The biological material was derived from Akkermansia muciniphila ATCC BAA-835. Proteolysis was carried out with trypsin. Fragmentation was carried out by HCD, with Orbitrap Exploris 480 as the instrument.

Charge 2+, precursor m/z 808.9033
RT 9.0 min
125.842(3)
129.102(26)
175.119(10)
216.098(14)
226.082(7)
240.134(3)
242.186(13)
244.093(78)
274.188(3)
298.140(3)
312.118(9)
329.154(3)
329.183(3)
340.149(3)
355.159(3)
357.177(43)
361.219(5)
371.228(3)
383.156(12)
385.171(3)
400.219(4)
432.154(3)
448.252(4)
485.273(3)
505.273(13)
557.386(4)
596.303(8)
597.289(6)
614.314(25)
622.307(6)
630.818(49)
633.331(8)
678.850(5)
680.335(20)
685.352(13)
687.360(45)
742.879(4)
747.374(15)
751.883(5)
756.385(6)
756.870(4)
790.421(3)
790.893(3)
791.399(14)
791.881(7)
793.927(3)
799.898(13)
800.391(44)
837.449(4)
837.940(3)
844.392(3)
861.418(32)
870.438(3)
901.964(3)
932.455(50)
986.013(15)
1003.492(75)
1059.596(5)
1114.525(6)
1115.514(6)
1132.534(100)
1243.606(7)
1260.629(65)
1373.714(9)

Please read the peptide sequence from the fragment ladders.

Neutral precursor mass: 1615.792 Da, from m/z 808.9033 at charge 2+.

y-ion ladder, read starting at the C-terminus, from H2O plus a proton (19.018):
y1 175.119: +156.101 = R
y2 274.188: +99.069 = V
y3 361.219: +87.031 = S
y4 448.252: +87.033 = S
y5 505.273: +57.021 = G
y6 633.331: +128.058 = Q
y7 747.374: +114.043 = N
y8 861.418: +114.044 = N
y9 932.455: +71.037 = A
y10 1003.492: +71.037 = A
y11 1132.534: +129.042 = E
y12 1260.629: +128.095 = K
y13 1373.714: +113.085 = L/I
Step from the final y ion to the whole peptide (MH+): 243.09 = a gap, perhaps D + Q, or E + N, or G + W

Reading the b ions from the N-terminus, with a proton (1.007) as the start:
b2 244.093: +243.086 = a gap, perhaps D + Q, or E + N, or G + W
b3 357.177: +113.084 = L/I
b4 485.273: +128.096 = K
b5 614.314: +129.041 = E
b6 685.352: +71.038 = A
b7 756.385: +71.033 = A
b8 870.438: +114.053 = N

The steps fix (243.086 Da)LKEAANNQGSSVR, where a mass stands for residues that they leave open. Read L as L or I.

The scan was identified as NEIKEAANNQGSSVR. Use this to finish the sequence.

The gap of 243.086 is NE, calculated 243.086.
Whole peptide: calculated 1615.791 Da, measured 1615.792.

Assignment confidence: firm
Fragment ions: 175.12 -> y1, 216.10 -> a2, 226.08 -> b2-18, 242.19 -> internal IK, 244.09 -> b2, 274.19 -> y2, 329.18 -> a3, 340.15 -> b3-17, 357.18 -> b3, 361.22 -> y3, 371.23 -> internal EIK, 400.22 -> internal KEAA, 448.25 -> y4, 485.27 -> b4, 505.27 -> y5, 596.30 -> b5-18, 597.29 -> b5-17, 614.31 -> b5, 622.31 -> y12-17^2, 630.82 -> y12^2, 633.33 -> y6, 678.85 -> y13-17^2, 685.35 -> b6, 687.36 -> y13^2, 742.88 -> y14-18^2, 747.37 -> y7, 751.88 -> y14^2, 756.39 -> b7, 799.90 -> precursor-18^2, 800.39 -> precursor-17^2, 844.39 -> y8-17, 861.42 -> y8, 870.44 -> b8, 932.46 -> y9, 1003.49 -> y10, 1114.53 -> y11-18, 1115.51 -> y11-17, 1132.53 -> y11, 1243.61 -> y12-17, 1260.63 -> y12, 1373.71 -> y13